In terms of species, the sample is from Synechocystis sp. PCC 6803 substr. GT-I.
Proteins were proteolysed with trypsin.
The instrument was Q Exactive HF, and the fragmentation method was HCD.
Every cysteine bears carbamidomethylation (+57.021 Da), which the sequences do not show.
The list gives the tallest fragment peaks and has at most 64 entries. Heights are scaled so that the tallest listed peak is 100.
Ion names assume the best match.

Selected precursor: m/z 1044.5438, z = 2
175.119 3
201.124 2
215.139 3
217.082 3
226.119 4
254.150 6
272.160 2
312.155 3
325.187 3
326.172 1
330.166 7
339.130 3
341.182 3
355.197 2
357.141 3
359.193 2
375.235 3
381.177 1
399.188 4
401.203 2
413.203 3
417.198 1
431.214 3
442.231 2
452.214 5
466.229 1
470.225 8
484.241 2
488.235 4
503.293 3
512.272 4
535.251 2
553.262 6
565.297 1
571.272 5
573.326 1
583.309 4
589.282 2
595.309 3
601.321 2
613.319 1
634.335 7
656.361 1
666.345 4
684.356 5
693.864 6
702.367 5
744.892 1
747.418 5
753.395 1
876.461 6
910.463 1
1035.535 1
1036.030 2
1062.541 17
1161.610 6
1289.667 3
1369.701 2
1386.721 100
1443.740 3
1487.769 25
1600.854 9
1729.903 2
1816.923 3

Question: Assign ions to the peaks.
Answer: 175.119 (y1 +R), 375.235 (y3 +TV), 503.293 (y4 +Q), 634.335 (y5 +M), 747.418 (y6 +I), 876.461 (y7 +E), 1062.541 (y8 +W), 1161.610 (y9 +V), 1289.667 (y10 +Q), 1386.721 (y11 +P), 693.864 (y11²⁺), 1487.769 (y12 +T), 1600.854 (y13 +L), 1729.903 (y14 +E), 1816.923 (y15 +S), 272.160 (b3 +ASI), 359.193 (b4 +S), 488.235 (b5 +E), 601.321 (b6 +L), 702.367 (b7 +T), 1369.701 (y11-NH3), 254.150 (b3-H2O), 341.182 (b4-H2O), 470.225 (b5-H2O), 583.309 (b6-H2O), 684.356 (b7-H2O), 573.326 (a6), 1035.535 (precursor-H2O²⁺), 1036.030 (precursor-NH3²⁺), 201.124 (internal SI), 215.139 (internal LT), 217.082 (internal SE), 226.119 (internal PQ), 312.155 (internal ISE-H2O), 325.187 (internal PQV), 330.166 (internal ISE), 417.198 (internal SISE), 431.214 (internal SELT), 753.395 (internal PQVWEI)

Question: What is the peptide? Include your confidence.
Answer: ASISELTPQVWEIMQTVR - 0.99

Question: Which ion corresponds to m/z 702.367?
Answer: Ion b7 is the peak at m/z 702.367: the first 7 residues (ASISELT), charge 1+.